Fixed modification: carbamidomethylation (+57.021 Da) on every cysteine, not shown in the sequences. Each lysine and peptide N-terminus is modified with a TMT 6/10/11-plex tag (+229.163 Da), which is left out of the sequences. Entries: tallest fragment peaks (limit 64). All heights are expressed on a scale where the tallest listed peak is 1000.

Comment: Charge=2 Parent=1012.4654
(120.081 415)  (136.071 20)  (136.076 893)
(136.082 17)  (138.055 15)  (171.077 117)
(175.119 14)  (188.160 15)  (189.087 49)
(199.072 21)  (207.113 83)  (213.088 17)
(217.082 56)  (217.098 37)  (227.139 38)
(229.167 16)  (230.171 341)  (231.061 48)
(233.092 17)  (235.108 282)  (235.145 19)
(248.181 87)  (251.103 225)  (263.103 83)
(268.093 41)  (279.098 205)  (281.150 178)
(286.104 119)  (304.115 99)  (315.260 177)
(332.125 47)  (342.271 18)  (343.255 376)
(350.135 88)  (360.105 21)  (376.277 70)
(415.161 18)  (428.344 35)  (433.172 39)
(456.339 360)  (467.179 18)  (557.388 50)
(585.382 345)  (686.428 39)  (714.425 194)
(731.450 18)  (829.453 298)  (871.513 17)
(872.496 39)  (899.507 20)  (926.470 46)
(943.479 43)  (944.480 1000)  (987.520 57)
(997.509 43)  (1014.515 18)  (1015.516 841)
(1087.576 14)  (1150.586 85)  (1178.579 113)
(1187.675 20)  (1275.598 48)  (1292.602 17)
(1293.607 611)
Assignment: IIEEDDAYDFSTDYV - near certain, 99%
Modified residues: only the fixed ones; Elemental formula: C88[13C]4H131N16[15N]O34; Intensity explained: 91%; Cleavages seen: 10 of 14; From protein: Guanine nucleotide-binding protein-like 3 (GNL3, Q9BVP2); Taxon: Homo sapiens; Observed mass: 2022.916 Da; Order taken from the database: F10-D13, Y14-V15
Peak assignments: y2 (281.150), b1 (343.255), b2 (456.339), b3 (585.382), b4 (714.425), b5 (829.453), b6 (944.480), b7 (1015.516), b8 (1178.579), b9 (1293.607), b6-H2O (926.470), b7-H2O (997.509), b9-H2O (1275.598), a1 (315.260), a2 (428.344), a3 (557.388), a4 (686.428), a7 (987.520), a8 (1150.586), int. ST-H2O (171.077), int. ST (189.087), int. TD-H2O (199.072), int. AY-CO (207.113), int. TD (217.082), int. DD (231.061), int. AY (235.108), int. YD-CO (251.103), int. DF (263.103), int. YD (279.098), int. STD-H2O (286.104), int. STD (304.115), int. DAY (350.135), int. EDD (360.105), int. STDY (467.179), F immonium (120.081), Y immonium (136.076), cleaved tag (230.171)

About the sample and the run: The sample material stems from Homo sapiens. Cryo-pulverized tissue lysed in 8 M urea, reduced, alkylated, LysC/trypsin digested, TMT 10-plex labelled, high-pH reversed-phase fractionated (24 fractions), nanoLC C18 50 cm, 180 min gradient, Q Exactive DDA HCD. Digestion of the proteins employed trypsin. The fragmentation method was HCD, and the measurements were made on Q Exactive.